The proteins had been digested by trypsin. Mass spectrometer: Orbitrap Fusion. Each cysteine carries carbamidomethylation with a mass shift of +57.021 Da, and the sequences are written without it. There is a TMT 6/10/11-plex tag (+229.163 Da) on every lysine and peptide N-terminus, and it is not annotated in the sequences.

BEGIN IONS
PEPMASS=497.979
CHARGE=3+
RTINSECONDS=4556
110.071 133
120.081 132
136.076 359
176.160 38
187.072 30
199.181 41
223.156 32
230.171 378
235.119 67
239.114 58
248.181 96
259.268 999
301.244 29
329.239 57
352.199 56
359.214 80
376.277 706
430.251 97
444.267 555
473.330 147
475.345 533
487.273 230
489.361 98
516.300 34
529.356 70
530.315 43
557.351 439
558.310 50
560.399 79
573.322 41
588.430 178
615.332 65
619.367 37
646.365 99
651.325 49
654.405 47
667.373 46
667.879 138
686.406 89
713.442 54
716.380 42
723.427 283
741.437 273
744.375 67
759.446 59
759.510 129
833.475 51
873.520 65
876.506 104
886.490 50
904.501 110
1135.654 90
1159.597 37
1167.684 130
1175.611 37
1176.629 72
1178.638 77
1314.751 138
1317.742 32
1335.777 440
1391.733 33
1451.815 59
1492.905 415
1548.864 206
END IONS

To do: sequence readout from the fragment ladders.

A neutral mass of 1490.915 Da follows from the precursor at m/z 497.979 with charge 3+.

y series, C-terminal residue first, counted from water plus a proton (19.018):
y1 376.277: +357.259 = K(+229.16)
y2 475.345: +99.068 = V
y3 588.430: +113.085 = L/I
From the final y ion to the whole peptide (MH+): 903.49 = residues not identified by this step

Start at 1.007 (a proton) and follow the b series from the N-terminus:
b1 329.239: +328.232 = V with the terminal +229.16
b2 444.267: +115.028 = D
b3 557.351: +113.084 = L/I
b4 654.405: +97.054 = P
b5 741.437: +87.032 = S
b6 904.501: +163.064 = Y
Last b ion to whole peptide (MH+, less water): 569.41 = residues not identified by this step

The peptide comes out as VDIPSYLVK, calculated mass 1490.911 Da. The steps do not tell L from I, so the letters chosen there are not shown by the ladders.

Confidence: 0.99
Fragment matches: y1 = 376.277; b2 = 444.267; y2 = 475.345; b3 = 557.351; cleaved tag = 230.171; Imm-Y = 136.076; b5-H2O = 723.427; b5 = 741.437; y3 = 588.430; b6 = 904.501; a6 = 876.506; a3 = 529.356; b1 = 329.239; a5 = 713.442; b6-H2O = 886.490; b4 = 654.405; a1 = 301.244